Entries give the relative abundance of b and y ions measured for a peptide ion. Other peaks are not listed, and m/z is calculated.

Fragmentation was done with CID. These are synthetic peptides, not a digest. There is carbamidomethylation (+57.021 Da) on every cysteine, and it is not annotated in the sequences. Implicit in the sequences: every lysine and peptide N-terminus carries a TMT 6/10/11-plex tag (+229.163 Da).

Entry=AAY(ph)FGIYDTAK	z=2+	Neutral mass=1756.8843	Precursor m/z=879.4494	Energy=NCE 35
|| mz || Height || annotation ||
|| 301.2073 || 120 || b1 ||
|| 372.2444 || 110 || b2 ||
|| 376.2757 || 270 || y1 ||
|| 447.3128 || 110 || y2 ||
|| 548.3605 || 829 || y3 ||
|| 615.2741 || 160 || b3 ||
|| 663.3875 || 180 || y4 ||
|| 762.3425 || 170 || b4 ||
|| 819.3640 || 140 || b5 ||
|| 826.4508 || 390 || y5 ||
|| 932.4481 || 320 || b6 ||
|| 939.5349 || 90 || y6 ||
|| 996.5563 || 270 || y7 ||
|| 1095.5114 || 190 || b7 ||
|| 1143.6248 || 250 || y8 ||
|| 1210.5383 || 999 || b8 ||
|| 1311.5859 || 30 || b9 ||
|| 1382.6230 || 70 || b10 ||
|| 1386.6544 || 100 || y9 ||
|| 1457.6915 || 230 || y10 ||

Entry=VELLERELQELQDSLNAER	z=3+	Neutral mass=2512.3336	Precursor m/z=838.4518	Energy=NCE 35
|| mz || Height || annotation ||
|| 329.2386 || 30 || b1 ||
|| 375.1987 || 10 || y3 ||
|| 458.2812 || 70 || b2 ||
|| 485.3002 || 40 || b6²⁺ ||
|| 489.2416 || 30 || y4 ||
|| 549.8215 || 50 || b7²⁺ ||
|| 571.3653 || 50 || b3 ||
|| 602.3256 || 40 || y5 ||
|| 606.3635 || 50 || b8²⁺ ||
|| 670.3928 || 120 || b9²⁺ ||
|| 684.4493 || 60 || b4 ||
|| 689.3577 || 589 || y6 ||
|| 734.9141 || 310 || b10²⁺ ||
|| 772.8812 || 20 || y13²⁺ ||
|| 791.4561 || 150 || b11²⁺ ||
|| 804.3846 || 100 || y7 ||
|| 813.4919 || 110 || b5 ||
|| 850.9318 || 100 || y14²⁺ ||
|| 855.4854 || 140 || b12²⁺ ||
|| 912.9988 || 999 || b13²⁺ ||
|| 915.4531 || 60 || y15²⁺ ||
|| 932.4432 || 70 || y8 ||
|| 956.5149 || 110 || b14²⁺ ||
|| 969.5930 || 20 || b6 ||
|| 971.9951 || 30 || y16²⁺ ||
|| 1013.0569 || 60 || b15²⁺ ||
|| 1028.5371 || 150 || y17²⁺ ||
|| 1045.5272 || 120 || y9 ||
|| 1070.0784 || 150 || b16²⁺ ||
|| 1093.0583 || 180 || y18²⁺ ||
|| 1098.6356 || 10 || b7 ||
|| 1105.5969 || 100 || b17²⁺ ||
|| 1170.1183 || 160 || b18²⁺ ||
|| 1174.5698 || 40 || y10 ||
|| 1211.7197 || 20 || b8 ||
|| 1302.6284 || 20 || y11 ||
|| 1339.7783 || 20 || b9 ||
|| 1415.7125 || 20 || y12 ||
|| 1468.8209 || 20 || b10 ||
|| 1544.7551 || 20 || y13 ||
|| 1581.9049 || 10 || b11 ||

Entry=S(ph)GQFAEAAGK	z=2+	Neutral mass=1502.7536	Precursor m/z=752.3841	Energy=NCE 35
|| mz || Height || annotation ||
|| 376.2757 || 280 || y1 ||
|| 397.1686 || 350 || b1 ||
|| 433.2972 || 579 || y2 ||
|| 454.1900 || 40 || b2 ||
|| 461.7634 || 10 || y7²⁺ ||
|| 504.3343 || 410 || y3 ||
|| 525.7927 || 10 || y8²⁺ ||
|| 554.3034 || 50 || y9²⁺ ||
|| 575.3714 || 999 || y4 ||
|| 582.2486 || 310 || b3 ||
|| 729.3170 || 490 || b4 ||
|| 775.4511 || 649 || y6 ||
|| 800.3541 || 260 || b5 ||
|| 922.5195 || 529 || y7 ||
|| 929.3967 || 609 || b6 ||
|| 1000.4338 || 210 || b7 ||
|| 1050.5781 || 110 || y8 ||
|| 1071.4709 || 290 || b8 ||
|| 1107.5996 || 929 || y9 ||
|| 1128.4924 || 110 || b9 ||

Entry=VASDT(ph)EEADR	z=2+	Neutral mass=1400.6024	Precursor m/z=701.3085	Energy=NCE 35
|| mz || Height || annotation ||
|| 290.1459 || 60 || y2 ||
|| 329.2386 || 260 || b1 ||
|| 361.1830 || 300 || y3 ||
|| 400.2757 || 150 || b2 ||
|| 458.1582 || 60 || y7²⁺ ||
|| 487.3078 || 130 || b3 ||
|| 490.2256 || 460 || y4 ||
|| 501.6742 || 60 || y8²⁺ ||
|| 537.1928 || 60 || y9²⁺ ||
|| 602.3347 || 799 || b4 ||
|| 619.2682 || 999 || y5 ||
|| 783.3487 || 60 || b5 ||
|| 800.2822 || 180 || y6 ||
|| 912.3913 || 110 || b6 ||
|| 915.3091 || 50 || y7 ||
|| 1002.3412 || 100 || y8 ||
|| 1041.4340 || 260 || b7 ||
|| 1073.3783 || 180 || y9 ||
|| 1112.4711 || 80 || b8 ||
|| 1227.4979 || 350 || b9 ||

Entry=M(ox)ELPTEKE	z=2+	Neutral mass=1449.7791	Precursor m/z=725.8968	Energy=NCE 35
|| mz || Height || annotation ||
|| 377.2056 || 80 || b1 ||
|| 416.7343 || 10 || y5²⁺ ||
|| 473.2764 || 10 || y6²⁺ ||
|| 505.3183 || 370 || y2 ||
|| 506.2482 || 390 || b2 ||
|| 619.3323 || 440 || b3 ||
|| 634.3609 || 70 || y3 ||
|| 652.3702 || 440 || b7²⁺ ||
|| 716.3850 || 340 || b4 ||
|| 735.4086 || 40 || y4 ||
|| 817.4327 || 20 || b5 ||
|| 832.4614 || 999 || y5 ||
|| 945.5454 || 410 || y6 ||
|| 946.4753 || 360 || b6 ||
|| 1074.5880 || 190 || y7 ||

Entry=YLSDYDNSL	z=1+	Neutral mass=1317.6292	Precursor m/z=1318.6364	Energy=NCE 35
|| mz || Height || annotation ||
|| 393.2336 || 60 || b1 ||
|| 506.3176 || 120 || b2 ||
|| 593.3496 || 90 || b3 ||
|| 611.2672 || 20 || y5 ||
|| 708.3766 || 729 || b4 ||
|| 871.4399 || 150 || b5 ||
|| 926.4102 || 10 || y8 ||
|| 986.4669 || 999 || b6 ||
|| 1100.5098 || 270 || b7 ||
|| 1187.5417 || 260 || b8 ||

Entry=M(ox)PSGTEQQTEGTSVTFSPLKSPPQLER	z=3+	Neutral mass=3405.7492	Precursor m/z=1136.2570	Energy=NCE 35
|| mz || Height || annotation ||
|| 377.2056 || 111 || b1 ||
|| 697.4219 || 333 || y10²⁺ ||
|| 739.4097 || 333 || y6 ||
|| 826.4418 || 333 || y7 ||
|| 864.9959 || 222 || y13²⁺ ||
|| 958.0461 || 111 || y15²⁺ ||
|| 1037.0807 || 444 || y17²⁺ ||
|| 1101.6021 || 111 || y18²⁺ ||
|| 1104.5193 || 444 || b8 ||
|| 1291.1647 || 222 || b20²⁺ ||
|| 1334.6096 || 222 || b10 ||
|| 1393.8364 || 222 || y10 ||
|| 1395.2296 || 111 || y23²⁺ ||
|| 1423.7404 || 111 || y24²⁺ ||
|| 1480.8685 || 222 || y11 ||
|| 1515.7827 || 999 || y26²⁺ ||
|| 1616.8260 || 222 || b26²⁺ ||
|| 1728.9846 || 111 || y13 ||

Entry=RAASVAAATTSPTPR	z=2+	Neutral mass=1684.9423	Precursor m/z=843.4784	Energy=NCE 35
|| mz || Height || annotation ||
|| 272.1717 || 105 || y2 ||
|| 386.2713 || 386 || b1 ||
|| 428.7637 || 88 || b7²⁺ ||
|| 457.3084 || 53 || b2 ||
|| 464.2823 || 53 || b8²⁺ ||
|| 470.2722 || 175 || y4 ||
|| 514.8062 || 53 || b9²⁺ ||
|| 528.3455 || 53 || b3 ||
|| 557.3042 || 175 || y5 ||
|| 565.3300 || 35 || b10²⁺ ||
|| 579.8093 || 53 || y12²⁺ ||
|| 608.8460 || 140 || b11²⁺ ||
|| 615.3776 || 53 || b4 ||
|| 657.3724 || 35 || b12²⁺ ||
|| 658.3519 || 88 || y6 ||
|| 707.8962 || 298 || b13²⁺ ||
|| 714.4460 || 140 || b5 ||
|| 756.4226 || 280 || b14²⁺ ||
|| 759.3995 || 88 || y7 ||
|| 785.4831 || 158 || b6 ||
|| 830.4366 || 105 || y8 ||
|| 856.5202 || 123 || b7 ||
|| 901.4738 || 123 || y9 ||
|| 927.5573 || 158 || b8 ||
|| 972.5109 || 245 || y10 ||
|| 1028.6050 || 158 || b9 ||
|| 1071.5793 || 140 || y11 ||
|| 1129.6527 || 175 || b10 ||
|| 1158.6113 || 140 || y12 ||
|| 1216.6847 || 386 || b11 ||
|| 1229.6484 || 315 || y13 ||
|| 1300.6855 || 999 || y14 ||
|| 1414.7852 || 386 || b13 ||
|| 1511.8379 || 158 || b14 ||

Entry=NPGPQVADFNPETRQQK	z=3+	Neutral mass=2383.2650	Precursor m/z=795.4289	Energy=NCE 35
|| mz || Height || annotation ||
|| 316.7001 || 60 || y3²⁺ ||
|| 344.2131 || 200 || b1 ||
|| 376.2757 || 50 || y1 ||
|| 441.2659 || 20 || b2 ||
|| 445.2745 || 140 || y5²⁺ ||
|| 498.2874 || 50 || b3 ||
|| 504.3343 || 30 || y2 ||
|| 558.3221 || 50 || y7²⁺ ||
|| 615.3436 || 50 || y8²⁺ ||
|| 632.3929 || 50 || y3 ||
|| 688.8778 || 879 || y9²⁺ ||
|| 723.3987 || 50 || b5 ||
|| 746.3913 || 50 || y10²⁺ ||
|| 781.9099 || 100 || y11²⁺ ||
|| 788.4940 || 10 || y4 ||
|| 822.4671 || 50 || b6 ||
|| 831.4441 || 70 || y12²⁺ ||
|| 876.9470 || 20 || b14²⁺ ||
|| 889.5417 || 20 || y5 ||
|| 893.5042 || 20 || b7 ||
|| 895.4733 || 10 || y13²⁺ ||
|| 940.9763 || 20 || b15²⁺ ||
|| 943.9998 || 190 || y14²⁺ ||
|| 972.5104 || 90 || y15²⁺ ||
|| 1005.0056 || 20 || b16²⁺ ||
|| 1008.5312 || 270 || b8 ||
|| 1021.0369 || 999 || y16²⁺ ||
|| 1115.6371 || 220 || y7 ||
|| 1155.5996 || 20 || b9 ||
|| 1229.6799 || 20 || y8 ||
|| 1269.6425 || 50 || b10 ||
|| 1376.7484 || 40 || y9 ||
|| 1495.7379 || 20 || b12 ||
|| 1562.8124 || 10 || y11 ||

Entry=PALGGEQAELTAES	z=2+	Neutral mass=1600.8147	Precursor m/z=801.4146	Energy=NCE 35
|| mz || Height || annotation ||
|| 306.1296 || 28 || y3 ||
|| 398.2601 || 83 || b2 ||
|| 407.1772 || 56 || y4 ||
|| 511.3441 || 83 || b3 ||
|| 520.2613 || 83 || y5 ||
|| 568.3656 || 28 || b4 ||
|| 625.3871 || 56 || b5 ||
|| 649.3039 || 999 || y6 ||
|| 720.3410 || 139 || y7 ||
|| 754.4297 || 83 || b6 ||
|| 848.3996 || 28 || y8 ||
|| 882.4882 || 111 || b7 ||
|| 953.5254 || 194 || b8 ||
|| 1082.5680 || 333 || b9 ||
|| 1091.4851 || 28 || y11 ||
|| 1195.6520 || 527 || b10 ||
|| 1204.5692 || 28 || y12 ||
|| 1296.6997 || 222 || b11 ||
|| 1367.7368 || 111 || b12 ||

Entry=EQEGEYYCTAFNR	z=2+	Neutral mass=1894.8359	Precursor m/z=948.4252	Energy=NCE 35
|| mz || Height || annotation ||
|| 289.1619 || 30 || y2 ||
|| 359.2128 || 460 || b1 ||
|| 384.6765 || 50 || y6²⁺ ||
|| 436.2303 || 70 || y3 ||
|| 487.2714 || 340 || b2 ||
|| 507.2674 || 140 || y4 ||
|| 547.7398 || 10 || y8²⁺ ||
|| 608.3151 || 140 || y5 ||
|| 616.3140 || 689 || b3 ||
|| 640.7719 || 90 || y10²⁺ ||
|| 673.3354 || 220 || b4 ||
|| 768.3458 || 260 || y6 ||
|| 769.3224 || 80 || y12²⁺ ||
|| 802.3781 || 999 || b5 ||
|| 931.4091 || 490 || y7 ||
|| 965.4413 || 599 || b6 ||
|| 1094.4724 || 599 || y8 ||
|| 1128.5046 || 450 || b7 ||
|| 1223.5150 || 120 || y9 ||
|| 1280.5365 || 979 || y10 ||
|| 1288.5353 || 190 || b8 ||
|| 1389.5830 || 160 || b9 ||
|| 1409.5791 || 310 || y11 ||
|| 1460.6201 || 250 || b10 ||
|| 1537.6376 || 460 || y12 ||
|| 1607.6886 || 130 || b11 ||
|| 1721.7314 || 400 || b12 ||

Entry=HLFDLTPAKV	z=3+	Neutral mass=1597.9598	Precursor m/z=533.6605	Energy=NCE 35
|| mz || Height || annotation ||
|| 314.1944 || 20 || b3²⁺ ||
|| 322.2206 || 999 || y4²⁺ ||
|| 371.7079 || 60 || b4²⁺ ||
|| 372.7445 || 80 || y5²⁺ ||
|| 428.2499 || 210 || b5²⁺ ||
|| 475.3441 || 120 || y2 ||
|| 478.7738 || 949 || b6²⁺ ||
|| 527.3002 || 80 || b7²⁺ ||
|| 546.3813 || 90 || y3 ||
|| 562.8187 || 70 || b8²⁺ ||
|| 627.3816 || 20 || b3 ||
|| 643.4340 || 909 || y4 ||
|| 742.4086 || 30 || b4 ||
|| 744.4817 || 40 || y5 ||
|| 855.4926 || 50 || b5 ||
|| 956.5403 || 330 || b6 ||

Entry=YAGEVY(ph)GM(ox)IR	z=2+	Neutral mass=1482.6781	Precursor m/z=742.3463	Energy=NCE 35
|| mz || Height || annotation ||
|| 288.2030 || 130 || y2 ||
|| 393.2336 || 819 || b1 ||
|| 435.2384 || 40 || y3 ||
|| 464.2707 || 639 || b2 ||
|| 482.2039 || 10 || y7²⁺ ||
|| 492.2599 || 50 || y4 ||
|| 521.2921 || 300 || b3 ||
|| 546.2332 || 70 || y9²⁺ ||
|| 650.3347 || 999 || b4 ||
|| 735.2896 || 140 || y5 ||
|| 749.4031 || 230 || b5 ||
|| 834.3580 || 420 || y6 ||
|| 963.4006 || 30 || y7 ||
|| 992.4328 || 290 || b6 ||
|| 1020.4220 || 709 || y8 ||
|| 1049.4542 || 160 || b7 ||
|| 1091.4591 || 659 || y9 ||
|| 1196.4896 || 240 || b8 ||
|| 1309.5737 || 460 || b9 ||